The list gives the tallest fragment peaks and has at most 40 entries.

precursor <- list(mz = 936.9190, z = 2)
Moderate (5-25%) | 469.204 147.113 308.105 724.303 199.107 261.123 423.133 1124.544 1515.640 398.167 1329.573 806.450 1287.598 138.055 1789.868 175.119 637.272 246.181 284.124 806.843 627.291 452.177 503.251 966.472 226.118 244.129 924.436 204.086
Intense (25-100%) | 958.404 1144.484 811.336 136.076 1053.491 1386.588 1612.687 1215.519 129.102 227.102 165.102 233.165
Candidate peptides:
1) FLPEGNAWFSSSC(+57.02)SQR (99%)
Elemental formula: C82H117N23O26S
Monoisotopic mass: 1871.8261 Da
Matched intensity: 57%
Bond coverage: 11 of 15
Order not fixed by the main ion series: F1-L2, S12-Q15
Peaks accounted for: y1 at 175.119, y5 at 637.272, y6 at 724.303, y7 at 811.336, y8 at 958.404, y9 at 1144.484, y10 at 1215.519, y11 at 1329.573, y12 at 1386.588, y13 at 1515.640, y14 at 1612.687, y14++ at 806.843, a2 at 233.165, internal-PE-CO at 199.107, internal-PE at 227.102, internal-PEG at 284.124, internal-PEGN at 398.167, internal-PEGNA at 469.204

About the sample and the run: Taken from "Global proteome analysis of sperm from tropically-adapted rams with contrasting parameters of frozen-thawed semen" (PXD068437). Organism: Ovis aries. Experimental condition: strain: hair sheep. Protease for the digest: trypsin. Data acquired on Q Exactive Plus.